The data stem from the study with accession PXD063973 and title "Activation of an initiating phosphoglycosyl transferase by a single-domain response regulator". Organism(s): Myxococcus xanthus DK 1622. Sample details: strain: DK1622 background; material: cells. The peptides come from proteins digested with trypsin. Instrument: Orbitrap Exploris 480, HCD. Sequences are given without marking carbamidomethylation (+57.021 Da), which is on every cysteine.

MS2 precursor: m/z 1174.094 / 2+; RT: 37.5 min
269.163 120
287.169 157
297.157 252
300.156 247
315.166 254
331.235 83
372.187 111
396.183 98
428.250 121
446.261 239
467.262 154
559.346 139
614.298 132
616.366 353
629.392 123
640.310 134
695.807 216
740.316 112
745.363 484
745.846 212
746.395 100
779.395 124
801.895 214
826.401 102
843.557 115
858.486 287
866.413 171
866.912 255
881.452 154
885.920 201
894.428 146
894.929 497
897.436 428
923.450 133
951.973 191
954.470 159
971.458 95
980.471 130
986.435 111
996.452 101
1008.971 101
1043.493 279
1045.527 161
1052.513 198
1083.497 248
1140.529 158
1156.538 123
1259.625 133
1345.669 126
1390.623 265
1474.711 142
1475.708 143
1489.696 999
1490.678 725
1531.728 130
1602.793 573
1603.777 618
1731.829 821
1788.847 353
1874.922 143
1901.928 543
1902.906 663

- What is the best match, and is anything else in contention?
  AADPERGSLGEGSYVLEGIGGSLL, secure

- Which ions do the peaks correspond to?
  1489.70 (b15) | 1731.83 (b17) | 1602.79 (b16) | 1901.93 (b19) | 894.93 (b18^2) | 745.36 (b15^2) | 897.44 (b9) | 616.37 (y7) | 1788.85 (b18) | 858.49 (y9) | 1043.49 (b22-17^2) | 1390.62 (b14) | 866.91 (b17^2+i) | 315.17 (internal GSLG) | 1083.50 (b11) | 300.16 (internal LGE) | 446.26 (y5) | 695.81 (b14^2) | 801.90 (b16^2) | 885.92 (b18-18^2) | 866.41 (b17^2) | 1045.53 (y21^2) | 954.47 (b10) | 1140.53 (b12) | 559.35 (y6) | 640.31 (b6) | 428.25 (y5-18) | 971.46 (b20-17^2)

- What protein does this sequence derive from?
  4-hydroxyphenylpyruvate dioxygenase (hppD, Q1D8M0), residues 102 to 125.

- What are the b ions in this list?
  b6, b9, b10, b11, b12, b14, b15, b16, b17, b18 and b19.

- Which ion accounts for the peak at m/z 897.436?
  That peak, m/z 897.436, is b9: the first 9 residues (AADPERGSL), charge 1+.